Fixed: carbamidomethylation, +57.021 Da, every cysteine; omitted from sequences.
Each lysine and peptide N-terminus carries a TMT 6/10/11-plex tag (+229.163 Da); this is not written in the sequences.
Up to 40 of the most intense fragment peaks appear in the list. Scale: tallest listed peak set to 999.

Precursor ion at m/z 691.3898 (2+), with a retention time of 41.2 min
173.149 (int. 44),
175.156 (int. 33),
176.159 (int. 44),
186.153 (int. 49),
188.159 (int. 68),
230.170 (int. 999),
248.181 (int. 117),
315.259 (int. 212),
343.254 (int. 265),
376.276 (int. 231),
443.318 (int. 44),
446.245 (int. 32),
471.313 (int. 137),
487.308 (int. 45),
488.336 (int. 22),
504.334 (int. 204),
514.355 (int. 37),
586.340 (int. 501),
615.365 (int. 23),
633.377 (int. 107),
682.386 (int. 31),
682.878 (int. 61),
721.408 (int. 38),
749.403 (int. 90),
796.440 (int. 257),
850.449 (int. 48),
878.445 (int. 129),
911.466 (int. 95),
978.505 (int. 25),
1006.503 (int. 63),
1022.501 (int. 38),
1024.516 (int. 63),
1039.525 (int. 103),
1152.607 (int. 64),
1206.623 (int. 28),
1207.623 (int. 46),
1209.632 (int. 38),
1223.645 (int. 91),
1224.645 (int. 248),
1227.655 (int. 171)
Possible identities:
  LQDYEQK: 99%
Mods: only the fixed ones
Elemental formula: C56[13C]8H102N12[15N]2O19
Theoretical neutral mass: 1380.7655 Da
Share of listed intensity explained: 76%
Cleavages seen: 6 of 6
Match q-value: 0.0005
Source protein: Ezrin (Ezr, P26040)
Residues whose order the peaks leave open: none
Peak identities: 230.170 -> whole tag, 315.259 -> a1+, 343.254 -> b1+, 376.276 -> y1+, 443.318 -> a2+, 471.313 -> b2+, 487.308 -> y2-NH3+, 504.334 -> y2+, 586.340 -> b3+, 615.365 -> y3-H2O+, 633.377 -> y3+, 682.386 -> parent-H2O++, 682.878 -> parent-NH3++, 721.408 -> a4+, 749.403 -> b4+, 796.440 -> y4+, 850.449 -> a5+, 878.445 -> b5+, 911.466 -> y5+, 978.505 -> a6+, 1006.503 -> b6+, 1022.501 -> y6-NH3+, 1039.525 -> y6+

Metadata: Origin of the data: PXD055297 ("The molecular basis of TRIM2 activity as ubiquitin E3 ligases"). Species listed for the study: Homo sapiens and Mus musculus. Cleavage enzyme: trypsin. Precursor fragmentation: HCD.